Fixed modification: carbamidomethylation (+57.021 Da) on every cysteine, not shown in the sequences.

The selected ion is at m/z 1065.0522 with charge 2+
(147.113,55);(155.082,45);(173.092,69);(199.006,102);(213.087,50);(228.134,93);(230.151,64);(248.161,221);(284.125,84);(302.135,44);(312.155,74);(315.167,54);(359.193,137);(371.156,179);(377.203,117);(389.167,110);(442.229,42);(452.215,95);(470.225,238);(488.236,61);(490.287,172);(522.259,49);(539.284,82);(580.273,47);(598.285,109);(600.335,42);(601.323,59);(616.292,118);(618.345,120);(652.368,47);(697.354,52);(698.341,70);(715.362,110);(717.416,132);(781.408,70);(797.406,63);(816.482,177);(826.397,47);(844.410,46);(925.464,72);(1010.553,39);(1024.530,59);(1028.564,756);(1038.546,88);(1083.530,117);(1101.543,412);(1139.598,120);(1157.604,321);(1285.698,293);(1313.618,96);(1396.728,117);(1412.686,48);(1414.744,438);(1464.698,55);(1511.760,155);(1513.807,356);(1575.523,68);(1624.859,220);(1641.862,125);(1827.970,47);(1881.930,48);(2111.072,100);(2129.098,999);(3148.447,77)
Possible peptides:
1. ATESVQVEKEPDVVQIETK - firm, 99%
Theoretical neutral mass: 2128.0899 Da
Error: -0.0 ppm
Cleavages seen: 16 of 18
Source protein: Hsp70 family protein (FUT82_10925, A0A0B7GT10)
Peak identities: 147.113 -> y1, 155.082 -> b2-H2O, 173.092 -> b2, 213.087 -> int(PD), 228.134 -> int(VQ), 230.151 -> y2-H2O, 248.161 -> y2, 284.125 -> b3-H2O, 302.135 -> b3, 312.155 -> int(PDV), 315.167 -> int(SVQ), 359.193 -> y3-H2O, 371.156 -> b4-H2O, 377.203 -> y3, 389.167 -> b4, 442.229 -> int(DVVQ), 470.225 -> b5-H2O, 488.236 -> b5, 490.287 -> y4, 539.284 -> int(PDVVQ), 598.285 -> b6-H2O, 600.335 -> y5-H2O, 601.323 -> y5-NH3, 616.292 -> b6, 618.345 -> y5, 652.368 -> int(PDVVQI), 697.354 -> b7-H2O, 698.341 -> b7-NH3, 715.362 -> b7, 717.416 -> y6, 816.482 -> y7, 826.397 -> b8-H2O, 844.410 -> b8, 1010.553 -> y9-H2O, 1028.564 -> y9, 1083.530 -> b10-H2O, 1101.543 -> b10, 1139.598 -> y10-H2O, 1157.604 -> y10, 1285.698 -> y11, 1313.618 -> b12, 1396.728 -> y12-H2O, 1412.686 -> b13, 1414.744 -> y12, 1511.760 -> b14, 1513.807 -> y13, 1641.862 -> y14, 1827.970 -> y16, 1881.930 -> b17, 2129.098 -> parent

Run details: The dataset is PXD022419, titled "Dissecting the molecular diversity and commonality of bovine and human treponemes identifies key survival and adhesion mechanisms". Recorded for this sample: organism: Treponema phagedenis; material: cell pellet. Cleavage enzyme: trypsin. Measured on Q Exactive.